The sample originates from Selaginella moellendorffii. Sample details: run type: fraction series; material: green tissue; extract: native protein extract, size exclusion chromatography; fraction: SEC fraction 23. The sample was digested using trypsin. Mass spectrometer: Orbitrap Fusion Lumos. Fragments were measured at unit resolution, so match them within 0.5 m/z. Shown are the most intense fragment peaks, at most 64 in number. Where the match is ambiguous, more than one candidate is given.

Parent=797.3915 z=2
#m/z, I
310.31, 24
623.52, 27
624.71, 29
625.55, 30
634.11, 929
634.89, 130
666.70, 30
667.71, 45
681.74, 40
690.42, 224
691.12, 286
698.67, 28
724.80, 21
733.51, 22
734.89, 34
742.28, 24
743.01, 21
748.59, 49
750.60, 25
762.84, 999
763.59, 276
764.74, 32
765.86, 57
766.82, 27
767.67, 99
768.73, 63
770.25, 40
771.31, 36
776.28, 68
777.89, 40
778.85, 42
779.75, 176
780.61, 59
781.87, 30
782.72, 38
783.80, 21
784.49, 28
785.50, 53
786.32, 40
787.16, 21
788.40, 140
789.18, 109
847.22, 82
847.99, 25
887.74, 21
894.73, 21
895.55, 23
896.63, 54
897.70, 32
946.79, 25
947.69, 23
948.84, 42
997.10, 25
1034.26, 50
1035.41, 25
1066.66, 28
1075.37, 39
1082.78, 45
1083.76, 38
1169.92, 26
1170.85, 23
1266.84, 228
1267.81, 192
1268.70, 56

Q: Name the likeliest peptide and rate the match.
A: LTLPSGEEGSYSTPR
Match confidence: 0.99

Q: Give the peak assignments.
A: y5 at 623.52, y7 +GS at 767.67, y8 +E at 896.63, y10 +GE at 1082.78, y12 +PS at 1266.84, y12++ at 634.11, y13++ +L at 690.42, b7 at 698.67, y7-NH3 at 750.60, b3-H2O at 310.31, parent-H2O++ at 788.40, y7 isotope at 768.73, y8 isotope at 897.70, y10 isotope at 1083.76, y12 isotope at 1267.81